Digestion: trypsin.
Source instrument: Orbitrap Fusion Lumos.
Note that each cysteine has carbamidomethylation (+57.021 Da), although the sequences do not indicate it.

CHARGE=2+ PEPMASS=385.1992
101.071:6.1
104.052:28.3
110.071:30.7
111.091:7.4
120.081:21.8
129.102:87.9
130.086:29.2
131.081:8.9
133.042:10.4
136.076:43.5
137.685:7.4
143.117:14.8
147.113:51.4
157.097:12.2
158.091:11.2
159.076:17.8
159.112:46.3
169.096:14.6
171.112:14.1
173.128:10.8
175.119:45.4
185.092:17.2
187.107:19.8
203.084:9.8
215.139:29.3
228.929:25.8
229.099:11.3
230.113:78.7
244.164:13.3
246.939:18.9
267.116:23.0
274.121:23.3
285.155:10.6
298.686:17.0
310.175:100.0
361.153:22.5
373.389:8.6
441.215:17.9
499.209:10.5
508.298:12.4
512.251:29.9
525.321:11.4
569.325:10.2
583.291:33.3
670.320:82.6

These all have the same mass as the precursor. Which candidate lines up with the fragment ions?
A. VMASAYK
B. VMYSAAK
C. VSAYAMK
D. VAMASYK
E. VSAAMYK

Choose E, VSAAMYK.

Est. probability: 99%
Assigned peaks: immonium M = 104.052 | y1-H2O = 129.102 | y1-NH3 = 130.086 | int SA-CO = 131.081 | immonium Y = 136.076 | y1 = 147.113 | int SA = 159.076 | a2 = 159.112 | b2-H2O = 169.096 | b2 = 187.107 | int AM = 203.084 | int SAA = 230.113 | int AAM = 274.121 | y2 = 310.175 | int SAAM = 361.153 | y3 = 441.215 | y4 = 512.251 | y5 = 583.291 | y6 = 670.320